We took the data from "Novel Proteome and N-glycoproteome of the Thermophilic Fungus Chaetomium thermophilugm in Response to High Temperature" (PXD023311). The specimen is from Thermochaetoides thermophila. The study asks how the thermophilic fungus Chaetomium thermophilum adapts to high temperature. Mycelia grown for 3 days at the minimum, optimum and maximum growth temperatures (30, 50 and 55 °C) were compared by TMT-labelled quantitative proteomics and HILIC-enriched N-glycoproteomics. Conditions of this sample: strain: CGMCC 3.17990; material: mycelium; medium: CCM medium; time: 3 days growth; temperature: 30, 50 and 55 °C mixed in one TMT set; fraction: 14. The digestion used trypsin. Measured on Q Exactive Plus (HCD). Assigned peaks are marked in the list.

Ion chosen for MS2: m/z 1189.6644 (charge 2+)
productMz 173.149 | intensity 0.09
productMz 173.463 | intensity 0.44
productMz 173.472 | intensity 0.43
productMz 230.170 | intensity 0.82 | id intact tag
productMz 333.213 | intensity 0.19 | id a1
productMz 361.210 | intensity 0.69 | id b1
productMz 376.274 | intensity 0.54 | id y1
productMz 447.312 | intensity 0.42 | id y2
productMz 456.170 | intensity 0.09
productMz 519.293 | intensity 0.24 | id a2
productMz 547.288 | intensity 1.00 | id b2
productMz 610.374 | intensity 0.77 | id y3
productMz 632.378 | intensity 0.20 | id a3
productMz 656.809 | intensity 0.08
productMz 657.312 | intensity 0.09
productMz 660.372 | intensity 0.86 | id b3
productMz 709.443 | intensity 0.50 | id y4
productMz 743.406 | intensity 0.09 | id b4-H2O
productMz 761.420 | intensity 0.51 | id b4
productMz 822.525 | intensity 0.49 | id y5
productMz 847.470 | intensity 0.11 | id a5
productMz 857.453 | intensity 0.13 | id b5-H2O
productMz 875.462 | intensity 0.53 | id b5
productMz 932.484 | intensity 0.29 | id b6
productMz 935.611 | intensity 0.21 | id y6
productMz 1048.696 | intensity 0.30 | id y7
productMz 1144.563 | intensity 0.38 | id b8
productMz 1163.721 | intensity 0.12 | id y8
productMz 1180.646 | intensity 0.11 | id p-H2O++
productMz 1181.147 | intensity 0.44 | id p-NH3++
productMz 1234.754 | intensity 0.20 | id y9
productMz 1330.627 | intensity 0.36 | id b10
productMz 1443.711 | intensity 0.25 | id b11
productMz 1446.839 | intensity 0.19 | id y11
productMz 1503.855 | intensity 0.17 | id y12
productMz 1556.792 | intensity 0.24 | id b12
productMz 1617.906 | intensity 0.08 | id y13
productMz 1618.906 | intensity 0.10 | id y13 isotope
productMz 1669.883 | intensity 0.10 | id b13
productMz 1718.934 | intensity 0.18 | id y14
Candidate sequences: {"[TMT6plex]-MWITNGPDADLIIVYAK[TMT6plex]": "secure"}
Precursor error: +0.9 ppm
Explained intensity: 91%
Protein match: Isovaleryl-CoA dehydrogenase-like protein (CTHT_0013310, G0S1E5)
Residues: 204-220
Observed mass: 2377.314 Da
Stretches of unproven order: P7-D8